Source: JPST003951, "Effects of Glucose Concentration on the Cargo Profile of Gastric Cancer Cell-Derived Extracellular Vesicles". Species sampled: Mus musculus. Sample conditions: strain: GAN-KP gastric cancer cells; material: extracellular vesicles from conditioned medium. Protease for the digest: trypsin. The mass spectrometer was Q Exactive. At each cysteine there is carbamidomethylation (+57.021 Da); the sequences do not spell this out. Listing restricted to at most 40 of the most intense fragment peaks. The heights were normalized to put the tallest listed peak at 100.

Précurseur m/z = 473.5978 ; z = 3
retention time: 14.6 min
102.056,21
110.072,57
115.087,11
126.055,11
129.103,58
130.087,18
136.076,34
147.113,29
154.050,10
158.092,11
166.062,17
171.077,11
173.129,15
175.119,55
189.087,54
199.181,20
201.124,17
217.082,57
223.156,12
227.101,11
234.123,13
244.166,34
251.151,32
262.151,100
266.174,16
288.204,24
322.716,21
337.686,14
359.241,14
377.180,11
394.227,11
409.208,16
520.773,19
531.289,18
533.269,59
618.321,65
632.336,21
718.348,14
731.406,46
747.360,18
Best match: LHKPPVDVGVDSR (confident)
PTMs: none
Formula: C62H103N19O19
Theoretical neutral mass: 1417.7678 Da
Matched intensity: 39%
Bonds covered: 8 of 12
Protein: Monocarboxylate transporter 4 (Slc16a3, P57787)
Residues: 434-446
Neutral mass: 1417.772 Da
Order not fixed by the main ion series: L1-H2, P4-V6, G9-V10
Peaks accounted for:
110.072 → immonium H
158.092 → y1-NH3
175.119 → y1
223.156 → a2
251.151 → b2
262.151 → y2
377.180 → y3
394.227 → b7++
409.208 → int(PPVD)
520.773 → y10++
533.269 → y5
632.336 → y6
747.360 → y7